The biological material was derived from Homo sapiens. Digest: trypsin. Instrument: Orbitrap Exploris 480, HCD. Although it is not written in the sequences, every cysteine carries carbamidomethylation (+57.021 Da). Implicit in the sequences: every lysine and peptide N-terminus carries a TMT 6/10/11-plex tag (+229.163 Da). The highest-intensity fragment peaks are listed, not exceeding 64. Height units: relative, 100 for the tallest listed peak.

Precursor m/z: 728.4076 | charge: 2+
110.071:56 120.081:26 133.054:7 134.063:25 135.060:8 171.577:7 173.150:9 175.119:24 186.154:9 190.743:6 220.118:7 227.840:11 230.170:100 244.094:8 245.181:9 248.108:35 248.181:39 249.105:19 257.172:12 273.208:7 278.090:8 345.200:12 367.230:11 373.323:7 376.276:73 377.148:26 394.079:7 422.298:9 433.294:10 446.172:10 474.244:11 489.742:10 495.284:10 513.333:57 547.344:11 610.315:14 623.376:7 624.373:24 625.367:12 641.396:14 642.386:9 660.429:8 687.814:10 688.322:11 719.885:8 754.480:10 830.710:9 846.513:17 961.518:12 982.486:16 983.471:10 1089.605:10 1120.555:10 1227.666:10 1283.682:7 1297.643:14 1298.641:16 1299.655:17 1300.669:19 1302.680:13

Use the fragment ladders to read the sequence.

Neutral precursor mass: 1454.801 Da, from m/z 728.4076 at charge 2+.

Start at 19.018 (water plus a proton) and follow the y series from the C-terminus:
y1 376.276: +357.258 = K(+229.16)
y2 433.294: +57.018 = G
y3 547.344: +114.050 = N
y4 660.429: +113.085 = L/I
y5 846.513: +186.084 = W
y7 1089.605: +243.092 = a gap (could be D + Q, or E + N, or G + W, in either order)
The last y ion falls 366.20 short of MH+, which corresponds to H with the terminal +229.16

b series, reading in from the N-terminus, initial value a proton (1.007):
b1 367.230: +366.223 = H with the terminal +229.16
b2 495.284: +128.054 = Q
b3 610.315: +115.031 = D

Matched peptide: HQDWLNGK. Calculated mass: 1454.804 Da. Note that the steps do not separate L from I.

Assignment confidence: secure
Identified fragments:
* 230.17 = whole tag
* 376.28 = y1+
* 110.07 = imm H
* 846.51 = y5+
* 610.32 = b3+
* 961.52 = y6+
* 367.23 = b1+
* 547.34 = y3+
* 1089.61 = y7+
* 495.28 = b2+
* 433.29 = y2+
* 719.89 = p-NH3++
* 660.43 = y4+